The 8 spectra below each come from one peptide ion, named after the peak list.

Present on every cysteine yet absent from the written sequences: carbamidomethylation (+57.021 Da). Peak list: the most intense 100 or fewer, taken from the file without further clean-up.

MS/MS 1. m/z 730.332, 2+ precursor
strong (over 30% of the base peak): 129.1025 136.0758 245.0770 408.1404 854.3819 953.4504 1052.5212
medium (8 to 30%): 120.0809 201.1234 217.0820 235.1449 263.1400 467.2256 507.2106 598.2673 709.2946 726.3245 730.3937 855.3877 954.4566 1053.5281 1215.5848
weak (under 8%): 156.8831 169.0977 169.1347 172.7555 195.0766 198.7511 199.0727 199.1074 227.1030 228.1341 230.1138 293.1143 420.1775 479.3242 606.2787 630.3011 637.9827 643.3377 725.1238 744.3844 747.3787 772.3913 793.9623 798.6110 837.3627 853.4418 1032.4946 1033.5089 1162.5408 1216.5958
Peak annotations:
- 953.4504: y_7
- 245.0770: b_2
- 136.0758: immonium Y
- 408.1404: b_3
- 854.3819: y_6
- 1052.5212: y_8
- 726.3245: y_5
- 217.0820: a_2
- 954.4566: y_7+i
- 855.3877: y_6+i
- 235.1449: internal-YV-28
- 1053.5281: y_8+i
- 507.2106: b_4
- 598.2673: y_4
- 1215.5848: y_9
- 467.2256: y_3
- 263.1400: internal-YV
- 709.2946: y_5-17
- 837.3627: y_6-17
- 606.2787: b_5
- 228.1341: internal-VQ
- 293.1143: y_2-18
- 1216.5958: y_9+i
Peptide: DEYVVQQMREY
Confidence in the match: 99%
Other possibilities: none
Mods: none
Theoretical neutral mass: 1458.6449 Da
Order not shown by the fragments: D1-E2, R9-Y11

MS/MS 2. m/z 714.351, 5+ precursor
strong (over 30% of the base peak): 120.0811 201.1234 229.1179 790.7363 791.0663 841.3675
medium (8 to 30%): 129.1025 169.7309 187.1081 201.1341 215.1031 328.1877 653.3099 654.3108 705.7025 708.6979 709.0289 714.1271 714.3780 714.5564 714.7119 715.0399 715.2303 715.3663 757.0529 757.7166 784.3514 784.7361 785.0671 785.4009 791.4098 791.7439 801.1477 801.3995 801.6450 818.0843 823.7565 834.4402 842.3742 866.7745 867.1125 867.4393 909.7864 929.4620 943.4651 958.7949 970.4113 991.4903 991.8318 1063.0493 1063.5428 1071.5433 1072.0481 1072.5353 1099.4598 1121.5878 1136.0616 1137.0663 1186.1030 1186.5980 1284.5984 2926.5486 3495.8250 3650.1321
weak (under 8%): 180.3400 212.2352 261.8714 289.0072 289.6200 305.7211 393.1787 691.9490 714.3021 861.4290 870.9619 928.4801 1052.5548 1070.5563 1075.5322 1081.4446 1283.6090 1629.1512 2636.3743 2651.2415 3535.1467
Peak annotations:
- 201.1234: a_2
- 790.7363: b_20^3
- 229.1179: b_2
- 120.0811: immonium F
- 841.3675: y_7
- 791.0663: b_20^3+i
- 867.1125: b_22^3+i
- 653.3099: y_5
- 970.4113: y_8
- 823.7565: b_21^3
- 1099.4598: y_9
- 867.4393: b_22^3+2i
- 187.1081: internal-DV-28
- 757.0529: b_19^3
- 215.1031: internal-DV
- 842.3742: y_7+i
- 866.7745: b_22^3
- 328.1877: b_3
- 784.3514: y_6
- 909.7864: b_23^3
- 654.3108: y_5+i
- 1070.5563: b_18^2
- 1081.4446: y_9-18
- 1283.6090: b_11-17
- 870.9619: b_14^2
Peptide: DIVEDVEKEKDRRKDGVQETVEEGMERMFA
Confidence in the match: 90%
Other possibilities: none
Mods: none
Theoretical neutral mass: 3566.6981 Da
Order not shown by the fragments: D1-I2, E4-K14, D15-Q18, E26-A30

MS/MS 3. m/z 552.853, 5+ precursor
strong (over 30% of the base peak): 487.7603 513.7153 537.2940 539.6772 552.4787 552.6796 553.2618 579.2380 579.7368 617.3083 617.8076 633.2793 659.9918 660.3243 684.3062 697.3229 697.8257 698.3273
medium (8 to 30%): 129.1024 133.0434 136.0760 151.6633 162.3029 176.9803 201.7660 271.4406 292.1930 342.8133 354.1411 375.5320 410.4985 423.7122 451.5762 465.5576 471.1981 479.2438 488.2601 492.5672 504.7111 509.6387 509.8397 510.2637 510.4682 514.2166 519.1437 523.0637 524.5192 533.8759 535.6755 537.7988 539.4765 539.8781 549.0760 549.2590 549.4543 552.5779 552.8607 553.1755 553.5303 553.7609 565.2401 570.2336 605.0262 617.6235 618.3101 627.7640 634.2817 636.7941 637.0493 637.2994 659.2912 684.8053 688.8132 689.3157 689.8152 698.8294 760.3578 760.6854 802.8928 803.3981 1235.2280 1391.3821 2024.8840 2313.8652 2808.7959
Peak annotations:
- 697.3229: y_10^2
- 697.8257: y_10^2+i
- 617.3083: y_9^2
- 513.7153: b_9^2
- 579.2380: b_10^2
- 698.3273: y_10^2+2i
- 617.8076: y_9^2+i
- 659.9918: y_15^3
- 579.7368: b_10^2+i
- 684.3062: b_12^2
- 660.3243: y_15^3+i
- 487.7603: y_7^2
- 537.2940: y_8^2
- 688.8132: y_10-17^2
- 514.2166: b_9^2+i
- 133.0434: immonium C(cam)
- 627.7640: b_11^2
- 618.3101: y_9^2+2i
- 129.1024: y_1-18
- 689.3157: y_10-17^2+i
- 509.8397: y_20^5+i
- 488.2601: y_7^2+i
- 698.8294: y_10^2+3i
- 537.7988: y_8^2+i
- 549.4543: p-17^5
- 689.8152: y_10-17^2+2i
- 684.8053: b_12^2+i
- 509.6387: y_20^5
- 570.2336: b_10-18^2
- 342.8133: b_9^3
- 504.7111: b_9-18^2
- 479.2438: y_7-17^2
- 354.1411: b_3
Peptide: DTHEDGQSRMPLCCVHCRARFK
Confidence in the match: 90%
Other possibilities: none
Mods: only the fixed ones
Theoretical neutral mass: 2759.2261 Da
Order not shown by the fragments: D1-T2, E4-Q7, S8-R9, H16-K22

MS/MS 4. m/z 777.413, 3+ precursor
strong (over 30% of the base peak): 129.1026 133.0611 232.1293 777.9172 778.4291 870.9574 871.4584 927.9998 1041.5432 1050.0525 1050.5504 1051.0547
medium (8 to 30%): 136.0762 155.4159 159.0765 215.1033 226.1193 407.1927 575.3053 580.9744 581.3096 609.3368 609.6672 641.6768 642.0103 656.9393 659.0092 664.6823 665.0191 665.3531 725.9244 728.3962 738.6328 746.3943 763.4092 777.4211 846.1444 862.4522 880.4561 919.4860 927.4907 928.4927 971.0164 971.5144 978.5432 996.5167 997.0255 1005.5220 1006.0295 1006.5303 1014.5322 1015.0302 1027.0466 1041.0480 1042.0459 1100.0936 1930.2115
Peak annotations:
- 133.0611: y_1
- 1050.5504: b_18^2+i
- 1041.5432: b_18-17^2
- 870.9574: b_14^2
- 871.4584: b_14^2+i
- 1050.0525: b_18^2
- 927.9998: b_15^2+i
- 1051.0547: b_18^2+2i
- 232.1293: y_2
- 1006.0295: b_17-18^2+i
- 1006.5303: b_17-18^2+2i
- 1041.0480: b_18-18^2
- 1005.5220: b_17-18^2
- 1014.5322: b_17^2
- 1015.0302: b_17^2+i
- 136.0762: immonium Y
- 971.5144: b_16^2+i
- 927.4907: b_15^2
- 1042.0459: b_18-17^2+i
- 642.0103: y_17^3
- 226.1193: b_2-18
- 763.4092: b_12^2
- 971.0164: b_16^2
- 407.1927: b_3
- 862.4522: b_14-17^2
- 215.1033: y_2-17
- 159.0765: internal-SA
Peptide: DKYLNEKRDHLLTNLSSAVN
Confidence in the match: 90%
Other possibilities: none
Mods: none
Theoretical neutral mass: 2329.2026 Da
Order not shown by the fragments: D1-Y3, L4-L12, T13-N14

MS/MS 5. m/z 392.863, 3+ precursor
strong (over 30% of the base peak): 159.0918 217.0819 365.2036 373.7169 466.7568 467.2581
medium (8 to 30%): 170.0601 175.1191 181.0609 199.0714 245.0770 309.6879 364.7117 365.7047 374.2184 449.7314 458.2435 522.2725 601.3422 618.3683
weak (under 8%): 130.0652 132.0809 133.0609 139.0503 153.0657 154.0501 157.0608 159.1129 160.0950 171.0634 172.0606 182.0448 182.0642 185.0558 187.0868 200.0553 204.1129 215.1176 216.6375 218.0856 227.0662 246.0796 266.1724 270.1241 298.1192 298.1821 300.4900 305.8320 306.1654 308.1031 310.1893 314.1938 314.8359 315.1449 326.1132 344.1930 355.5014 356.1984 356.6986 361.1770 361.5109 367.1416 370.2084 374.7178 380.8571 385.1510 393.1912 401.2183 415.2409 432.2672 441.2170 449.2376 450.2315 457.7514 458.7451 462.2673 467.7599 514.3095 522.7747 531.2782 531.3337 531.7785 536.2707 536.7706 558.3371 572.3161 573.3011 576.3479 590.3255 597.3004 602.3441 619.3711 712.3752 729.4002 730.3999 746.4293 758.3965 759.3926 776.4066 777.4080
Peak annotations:
- 466.7568: y_7^2
- 373.7169: y_6^2
- 217.0819: a_2
- 467.2581: y_7^2+i
- 159.0918: immonium W
- 365.2036: y_6-17^2
- 309.6879: y_5^2
- 374.2184: y_6^2+i
- 175.1191: y_1
- 458.2435: y_7-17^2
- 245.0770: b_2
- 601.3422: y_5-17
- 365.7047: y_6-17^2+i
- 364.7117: y_6-18^2
- 522.2725: y_8-18^2
- 618.3683: y_5
- 415.2409: y_3-17
- 467.7599: y_7^2+2i
- 310.1893: y_5^2+i
- 531.2782: y_8^2
- 458.7451: y_7-17^2+i
- 729.4002: y_6-17
- 522.7747: y_8-18^2+i
- 315.1449: internal-WQ
- 160.0950: immonium W+i
- 531.7785: y_8^2+i
- 218.0856: a_2+i
- 746.4293: y_6
- 227.0662: b_2-18
- 602.3441: y_5-17+i
- 432.2672: y_3
- 730.3999: y_6-17+i
- 266.1724: y_4^2
- 619.3711: y_5+i
- 216.6375: y_3^2
- 457.7514: y_7-18^2
- 514.3095: y_4-17
- 374.7178: y_6^2+2i
- 531.3337: y_4
- 314.1938: y_2-17
- 246.0796: b_2+i
Peptide: DEWQSVTRR
Confidence in the match: 99%
Other possibilities: none
Mods: none
Theoretical neutral mass: 1175.5683 Da
Order not shown by the fragments: T7-R8

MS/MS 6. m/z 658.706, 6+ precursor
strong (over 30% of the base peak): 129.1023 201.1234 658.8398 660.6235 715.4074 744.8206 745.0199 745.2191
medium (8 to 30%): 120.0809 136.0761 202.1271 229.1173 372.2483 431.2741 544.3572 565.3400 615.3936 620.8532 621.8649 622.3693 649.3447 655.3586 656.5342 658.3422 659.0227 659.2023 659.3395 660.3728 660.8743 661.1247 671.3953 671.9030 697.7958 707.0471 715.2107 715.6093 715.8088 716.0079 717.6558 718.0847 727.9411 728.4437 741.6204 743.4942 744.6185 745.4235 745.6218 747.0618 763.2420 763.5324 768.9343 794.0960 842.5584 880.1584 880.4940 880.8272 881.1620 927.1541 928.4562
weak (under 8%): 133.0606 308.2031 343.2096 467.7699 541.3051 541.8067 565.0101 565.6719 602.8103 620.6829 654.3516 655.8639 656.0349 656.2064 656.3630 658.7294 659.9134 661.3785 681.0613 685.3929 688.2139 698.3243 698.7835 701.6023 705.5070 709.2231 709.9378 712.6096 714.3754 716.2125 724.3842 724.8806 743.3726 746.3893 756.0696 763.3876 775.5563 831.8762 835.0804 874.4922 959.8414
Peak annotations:
- 201.1234: a_2
- 880.8272: y_24^3+2i
- 880.1584: y_24^3
- 229.1173: b_2
- 120.0809: immonium F
- 615.3936: y_6
- 743.4942: y_7
- 671.3953: y_13^2
- 880.4940: y_24^3+i
- 621.8649: y_12^2
- 655.3586: b_11^2
- 727.9411: y_14^2
- 202.1271: a_2+i
- 136.0761: immonium Y
- 544.3572: y_5
- 431.2741: y_4
- 881.1620: y_24^3+3i
- 372.2483: y_7^2
- 842.5584: y_8
- 622.3693: y_12^2+i
- 671.9030: y_13^2+i
- 728.4437: y_14^2+i
- 620.8532: y_33^6+i
- 656.3630: b_11^2+2i
- 655.8639: b_11^2+i
- 681.0613: y_19^3
- 746.3893: b_19^3
- 620.6829: y_33^6
- 308.2031: y_6^2
Peptide: DIFASKKEKYVPSEQRKSDQKLVDDAVVKAIGKRA
Confidence in the match: 90%
Other possibilities: none
Mods: none
Theoretical neutral mass: 3946.1640 Da
Order not shown by the fragments: D1-I2, F3-V11, P12-R16, K17-D19, Q20-K21, D24-V27, G32-A35

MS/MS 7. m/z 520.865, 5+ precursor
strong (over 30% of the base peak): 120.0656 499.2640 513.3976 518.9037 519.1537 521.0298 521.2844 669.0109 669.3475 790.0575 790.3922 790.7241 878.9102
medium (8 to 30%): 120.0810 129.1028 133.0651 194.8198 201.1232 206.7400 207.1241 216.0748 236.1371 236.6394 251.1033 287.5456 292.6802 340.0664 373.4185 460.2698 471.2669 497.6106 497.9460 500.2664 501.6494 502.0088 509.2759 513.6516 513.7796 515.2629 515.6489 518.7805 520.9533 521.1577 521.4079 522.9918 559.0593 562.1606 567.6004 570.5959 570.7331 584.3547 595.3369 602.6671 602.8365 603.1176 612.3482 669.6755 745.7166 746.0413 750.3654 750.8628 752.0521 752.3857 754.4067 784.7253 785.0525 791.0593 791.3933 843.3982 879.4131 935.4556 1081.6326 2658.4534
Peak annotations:
- 790.7241: b_21^3+2i
- 790.3922: b_21^3+i
- 790.0575: b_21^3
- 120.0656: y_1
- 669.0109: b_18^3
- 499.2640: b_5
- 669.3475: b_18^3+i
- 791.0593: b_21^3+3i
- 500.2664: b_5+i
- 584.3547: a_6
- 120.0810: immonium F
- 612.3482: b_6
- 471.2669: a_5
Peptide: DGRAVLAADTHHRVRAYDFTDLT
Confidence in the match: 90%
Other possibilities: none
Mods: none
Theoretical neutral mass: 2599.2891 Da
Order not shown by the fragments: D1-V5, A7-D18, F19-D21

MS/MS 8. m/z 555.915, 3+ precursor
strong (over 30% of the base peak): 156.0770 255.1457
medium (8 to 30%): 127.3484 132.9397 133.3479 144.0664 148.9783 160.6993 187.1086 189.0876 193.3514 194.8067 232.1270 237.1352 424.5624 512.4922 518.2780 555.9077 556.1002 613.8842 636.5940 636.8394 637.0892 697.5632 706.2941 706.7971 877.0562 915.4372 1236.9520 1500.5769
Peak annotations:
- 156.0770: y_1
- 255.1457: y_2
- 706.2941: b_11^2
- 706.7971: b_11^2+i
- 189.0876: a_2
- 237.1352: y_2-18
- 915.4372: b_7
Peptide: DTEVRWQHEDDVH
Confidence in the match: 90%
Other possibilities: none
Mods: none
Theoretical neutral mass: 1664.7179 Da
Order not shown by the fragments: D1-Q7, H8-D11

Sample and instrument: Sample origin: Trichoplusia ni. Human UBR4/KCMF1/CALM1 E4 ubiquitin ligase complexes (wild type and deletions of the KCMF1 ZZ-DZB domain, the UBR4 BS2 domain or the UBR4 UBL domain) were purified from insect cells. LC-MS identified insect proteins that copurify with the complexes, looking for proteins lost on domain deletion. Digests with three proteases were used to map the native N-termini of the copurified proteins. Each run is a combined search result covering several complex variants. Sample details: strain: High Five cells; material: purified recombinant human UBR4/KCMF1/CALM1 complex with copurified insect proteins; extract: HisTrap affinity and size-exclusion purification. The proteins had been digested by Asp-N. Note that the data were acquired on Orbitrap Exploris 480 with HCD fragmentation.